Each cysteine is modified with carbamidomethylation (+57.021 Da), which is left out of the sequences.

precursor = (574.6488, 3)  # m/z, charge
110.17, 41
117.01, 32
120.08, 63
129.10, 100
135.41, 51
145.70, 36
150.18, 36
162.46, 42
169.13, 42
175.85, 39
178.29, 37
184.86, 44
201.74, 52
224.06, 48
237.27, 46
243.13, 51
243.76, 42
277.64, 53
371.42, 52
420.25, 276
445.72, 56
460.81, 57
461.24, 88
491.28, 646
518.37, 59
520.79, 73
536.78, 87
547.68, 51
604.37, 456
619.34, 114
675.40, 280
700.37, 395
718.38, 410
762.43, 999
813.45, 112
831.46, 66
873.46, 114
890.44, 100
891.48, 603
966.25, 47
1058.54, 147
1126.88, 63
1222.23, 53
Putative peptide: EKIFEALESALATATK
Confidence in the match: fairly high
Calculated monoisotopic mass: 1720.9247 Da; Bond coverage: 7 of 15; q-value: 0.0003; Measured neutral mass: 1720.925 Da
Assigned peaks: y4 420.25 | y5 491.28 | y6 604.37 | y7 675.40 | y8 762.43 | y9 891.48 | b6 718.38 | b7 831.46 | y1-H2O 129.10 | y9-H2O 873.46 | b6-H2O 700.37 | b7-H2O 813.45 | LE internal 243.13 | IFEA internal 461.24 | Imm-F 120.08

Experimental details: The proteins were cleaved with trypsin. The instrument was Orbitrap Fusion Lumos. Peaks come from MaxQuant's processed lists, in which most multiply charged fragments are given as 1+.